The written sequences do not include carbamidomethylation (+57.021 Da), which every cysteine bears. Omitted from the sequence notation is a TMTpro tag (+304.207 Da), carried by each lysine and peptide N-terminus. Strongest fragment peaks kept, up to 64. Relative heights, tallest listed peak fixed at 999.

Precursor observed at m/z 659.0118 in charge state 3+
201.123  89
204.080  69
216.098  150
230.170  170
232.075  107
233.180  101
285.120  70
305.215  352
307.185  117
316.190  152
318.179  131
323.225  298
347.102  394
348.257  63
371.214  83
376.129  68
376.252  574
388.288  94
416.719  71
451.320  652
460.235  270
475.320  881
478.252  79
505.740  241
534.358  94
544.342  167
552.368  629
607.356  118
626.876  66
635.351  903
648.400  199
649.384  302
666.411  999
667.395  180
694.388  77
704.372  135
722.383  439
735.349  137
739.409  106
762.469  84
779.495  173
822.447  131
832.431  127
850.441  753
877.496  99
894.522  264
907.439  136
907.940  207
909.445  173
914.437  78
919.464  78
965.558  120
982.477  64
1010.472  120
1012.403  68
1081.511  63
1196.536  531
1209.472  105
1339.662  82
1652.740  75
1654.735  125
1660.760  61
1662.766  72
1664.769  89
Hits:
1. AVCSQCADINTK	very strong
Modified residues: only the fixed ones; Matched intensity: 71%; Cleavages seen: 11 of 11; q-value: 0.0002; Protein: RNA-binding protein Ro60 (RO60, O08848); Protein's organism: Mus musculus; Precursor neutral mass: 1974.014 Da; Peptide ends: one end was not made by the enzyme; Residues the ladder does not order: none
Fragment assignments:
201.123  89 <?>
204.080  69 <internal CA-CO>
216.098  150 <internal SQ>
230.170  170 <?>
232.075  107 <internal CA>
233.180  101 <?>
285.120  70 <?>
305.215  352 <intact tag>
307.185  117 <?>
316.190  152 <?>
318.179  131 <?>
323.225  298 <?>
347.102  394 <internal CAD>
348.257  63 <a1>
371.214  83 <?>
376.129  68 <internal CSQ>
376.252  574 <b1>
388.288  94 <?>
416.719  71 <?>
451.320  652 <y1>
460.235  270 <?>
475.320  881 <b2>
478.252  79 <?>
505.740  241 <?>
534.358  94 <y2-H2O>
544.342  167 <?>
552.368  629 <y2>
607.356  118 <a3>
626.876  66 <?>
635.351  903 <b3>
648.400  199 <y3-H2O>
649.384  302 <y3-NH3>
666.411  999 <y3>
667.395  180 <?>
694.388  77 <a4>
704.372  135 <b4-H2O>
722.383  439 <b4>
735.349  137 <?>
739.409  106 <?>
762.469  84 <y4-NH3>
779.495  173 <y4>
822.447  131 <a5>
832.431  127 <b5-H2O>
850.441  753 <b5>
877.496  99 <y5-NH3>
894.522  264 <y5>
907.439  136 <?>
907.940  207 <?>
909.445  173 <?>
914.437  78 <?>
919.464  78 <?>
965.558  120 <y6>
982.477  64 <a6>
1010.472  120 <b6>
1012.403  68 <?>
1081.511  63 <b7>
1196.536  531 <b8>
1209.472  105 <?>
1339.662  82 <?>
1652.740  75 <?>
1654.735  125 <?>
1660.760  61 <?>
1662.766  72 <?>
1664.769  89 <?>

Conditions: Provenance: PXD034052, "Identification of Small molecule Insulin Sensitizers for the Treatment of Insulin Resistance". Material from Mus musculus was analysed. Sample details: multiplex: pooled TMTpro-16plex channels of mixed experimental conditions. For digestion, trypsin was used. Which instrument and fragmentation? Orbitrap Eclipse and HCD.